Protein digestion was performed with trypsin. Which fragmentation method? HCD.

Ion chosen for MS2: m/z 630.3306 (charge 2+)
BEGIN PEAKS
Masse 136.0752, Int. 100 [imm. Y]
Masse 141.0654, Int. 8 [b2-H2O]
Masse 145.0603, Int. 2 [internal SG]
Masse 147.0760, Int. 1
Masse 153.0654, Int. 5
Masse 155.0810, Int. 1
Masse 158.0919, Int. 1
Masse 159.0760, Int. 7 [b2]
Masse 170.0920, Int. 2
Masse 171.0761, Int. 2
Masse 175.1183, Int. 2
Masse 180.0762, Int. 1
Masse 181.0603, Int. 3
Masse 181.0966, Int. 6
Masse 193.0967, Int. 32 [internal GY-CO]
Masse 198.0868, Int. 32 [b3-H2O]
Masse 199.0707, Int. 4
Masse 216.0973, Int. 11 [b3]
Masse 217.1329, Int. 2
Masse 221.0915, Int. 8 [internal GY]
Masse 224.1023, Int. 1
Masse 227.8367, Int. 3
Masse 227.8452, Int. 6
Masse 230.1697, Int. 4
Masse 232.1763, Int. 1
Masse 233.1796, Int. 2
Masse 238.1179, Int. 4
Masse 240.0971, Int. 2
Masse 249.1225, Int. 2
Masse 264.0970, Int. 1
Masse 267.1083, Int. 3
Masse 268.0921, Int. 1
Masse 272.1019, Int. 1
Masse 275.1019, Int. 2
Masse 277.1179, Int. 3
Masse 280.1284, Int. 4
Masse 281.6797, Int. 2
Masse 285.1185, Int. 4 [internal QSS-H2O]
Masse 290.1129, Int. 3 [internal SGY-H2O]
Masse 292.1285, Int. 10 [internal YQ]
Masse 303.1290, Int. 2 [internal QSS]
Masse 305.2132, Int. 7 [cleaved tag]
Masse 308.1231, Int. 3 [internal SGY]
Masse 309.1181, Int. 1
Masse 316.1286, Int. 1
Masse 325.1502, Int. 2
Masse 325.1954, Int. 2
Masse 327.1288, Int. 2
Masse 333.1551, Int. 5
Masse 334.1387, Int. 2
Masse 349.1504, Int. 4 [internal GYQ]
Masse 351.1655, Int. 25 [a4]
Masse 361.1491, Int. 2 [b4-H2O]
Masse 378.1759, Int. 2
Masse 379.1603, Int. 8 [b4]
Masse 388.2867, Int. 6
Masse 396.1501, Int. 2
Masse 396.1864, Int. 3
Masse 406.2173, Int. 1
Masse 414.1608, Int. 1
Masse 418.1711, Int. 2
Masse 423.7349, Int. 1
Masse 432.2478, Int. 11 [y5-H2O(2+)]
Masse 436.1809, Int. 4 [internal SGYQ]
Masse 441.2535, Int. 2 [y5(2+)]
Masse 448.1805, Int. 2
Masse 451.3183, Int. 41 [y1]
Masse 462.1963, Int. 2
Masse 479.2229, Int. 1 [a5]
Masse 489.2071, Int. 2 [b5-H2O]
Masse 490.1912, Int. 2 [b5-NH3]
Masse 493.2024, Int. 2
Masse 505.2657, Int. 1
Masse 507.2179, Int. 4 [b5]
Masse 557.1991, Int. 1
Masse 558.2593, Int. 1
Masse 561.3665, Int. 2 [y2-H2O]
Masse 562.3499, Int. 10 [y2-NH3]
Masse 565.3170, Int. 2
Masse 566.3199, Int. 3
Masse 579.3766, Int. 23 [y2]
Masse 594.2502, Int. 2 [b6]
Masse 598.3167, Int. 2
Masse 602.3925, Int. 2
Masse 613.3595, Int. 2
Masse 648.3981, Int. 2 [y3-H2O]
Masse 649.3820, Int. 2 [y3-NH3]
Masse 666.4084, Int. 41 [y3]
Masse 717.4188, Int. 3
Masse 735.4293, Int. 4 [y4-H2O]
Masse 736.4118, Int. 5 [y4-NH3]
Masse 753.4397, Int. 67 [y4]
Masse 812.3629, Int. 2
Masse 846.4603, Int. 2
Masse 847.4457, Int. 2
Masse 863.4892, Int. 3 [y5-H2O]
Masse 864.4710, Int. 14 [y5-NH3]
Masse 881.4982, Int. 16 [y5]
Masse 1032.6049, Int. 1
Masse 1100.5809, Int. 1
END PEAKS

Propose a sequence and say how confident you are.
ASGYQSSQK[TMTpro]
Confidence: 0.99